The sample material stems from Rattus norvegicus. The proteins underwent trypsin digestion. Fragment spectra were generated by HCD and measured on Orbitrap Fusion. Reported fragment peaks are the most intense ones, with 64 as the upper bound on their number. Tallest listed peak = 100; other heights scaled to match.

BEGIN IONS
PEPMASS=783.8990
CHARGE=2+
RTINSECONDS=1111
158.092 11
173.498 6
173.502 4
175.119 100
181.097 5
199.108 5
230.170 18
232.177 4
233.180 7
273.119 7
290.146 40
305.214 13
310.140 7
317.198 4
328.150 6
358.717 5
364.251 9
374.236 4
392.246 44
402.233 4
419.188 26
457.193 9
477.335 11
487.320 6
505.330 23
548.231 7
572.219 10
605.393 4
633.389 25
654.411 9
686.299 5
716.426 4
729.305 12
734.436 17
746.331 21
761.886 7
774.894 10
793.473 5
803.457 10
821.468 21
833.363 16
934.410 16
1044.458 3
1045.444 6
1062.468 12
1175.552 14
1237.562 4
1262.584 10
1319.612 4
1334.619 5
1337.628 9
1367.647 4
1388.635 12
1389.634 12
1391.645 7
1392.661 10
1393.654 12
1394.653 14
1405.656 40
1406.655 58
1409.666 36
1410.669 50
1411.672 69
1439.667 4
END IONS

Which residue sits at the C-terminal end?
R, arginine.

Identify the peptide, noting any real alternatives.
* (tmtpro)-SIQTSPTEEDR, probability 99%

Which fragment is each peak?
158.09  y1-NH3
175.12  y1
181.10  int PT-H2O
199.11  int PT
273.12  y2-NH3
290.15  y2
305.21  whole tag
310.14  int PTE-H2O
328.15  int PTE
364.25  a1
392.25  b1
419.19  y3
457.19  int PTEE
477.34  a2
487.32  b2-H2O
505.33  b2
548.23  y4
572.22  int PTEED
605.39  a3
633.39  b3
716.43  b4-H2O
729.31  y6-NH3
734.44  b4
746.33  y6
774.89  precursor-H2O++
793.47  a5
803.46  b5-H2O
821.47  b5
833.36  y7
934.41  y8
1044.46  y9-H2O
1045.44  y9-NH3
1062.47  y9
1175.55  y10

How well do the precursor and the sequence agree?
Taking 783.9002 as the calculated m/z, the error equals -1.5 ppm.

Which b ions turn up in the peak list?
b1, b2, b3, b4 and b5.

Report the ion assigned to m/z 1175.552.
m/z 1175.552 is labelled y10, which refers to the last 10 residues (IQTSPTEEDR), charge 1+.

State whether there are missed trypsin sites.
Count: 0.